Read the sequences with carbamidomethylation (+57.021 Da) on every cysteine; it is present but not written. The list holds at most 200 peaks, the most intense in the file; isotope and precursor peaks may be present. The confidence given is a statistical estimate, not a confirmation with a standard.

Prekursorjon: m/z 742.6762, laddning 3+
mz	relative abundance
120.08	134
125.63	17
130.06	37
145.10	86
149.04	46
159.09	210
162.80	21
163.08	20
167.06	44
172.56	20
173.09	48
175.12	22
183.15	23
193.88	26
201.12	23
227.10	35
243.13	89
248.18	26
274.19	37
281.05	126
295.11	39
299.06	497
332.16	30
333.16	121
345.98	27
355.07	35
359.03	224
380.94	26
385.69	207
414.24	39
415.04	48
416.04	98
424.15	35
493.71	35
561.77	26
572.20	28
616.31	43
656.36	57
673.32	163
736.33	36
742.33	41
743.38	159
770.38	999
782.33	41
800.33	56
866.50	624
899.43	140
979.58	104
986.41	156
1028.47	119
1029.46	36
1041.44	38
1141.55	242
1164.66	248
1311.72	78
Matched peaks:
175.12  y1
616.31  y5
673.32  y6
770.38  y7
385.69  y7 2+
899.43  y8
1028.47  y9
1141.55  y10
295.11  b2
424.15  b3
800.33  b6
986.41  b7
736.33  b6-CH4SO
782.33  b6-H2O
227.10  internal EP
243.13  internal LE
120.08  imm F
159.09  imm W
First choice: M(ox)FEFTQWVLEEPGPENTR
Match confidence: firm, 99%
Alternatives: none
Mods: oxidation on M1 | Formula: C100H144N24O32S | Precursor mass error: -1.4 ppm | Intensity explained: 46% | Bonds covered: 11 of 17 | Stretches of unproven order: M1-F2, F4-Q6, P14-T17

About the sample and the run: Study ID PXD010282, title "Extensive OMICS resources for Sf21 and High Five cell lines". Species listed for the study: Spodoptera frugiperda and Trichoplusia ni. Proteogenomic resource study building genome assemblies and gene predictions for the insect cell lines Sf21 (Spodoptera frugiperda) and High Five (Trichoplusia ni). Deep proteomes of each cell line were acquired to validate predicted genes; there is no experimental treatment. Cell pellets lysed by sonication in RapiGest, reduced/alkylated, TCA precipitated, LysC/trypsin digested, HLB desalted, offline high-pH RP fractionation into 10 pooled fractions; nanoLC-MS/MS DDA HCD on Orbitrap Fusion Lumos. Recorded for this sample: strain: High Five; material: cells; extract: tryptic peptides, high pH reversed-phase prefractionated; method: MaxQuant Andromeda peak list, HCD FTMS. Protease used: trypsin. Note that fragments of known charge are reported as if singly charged.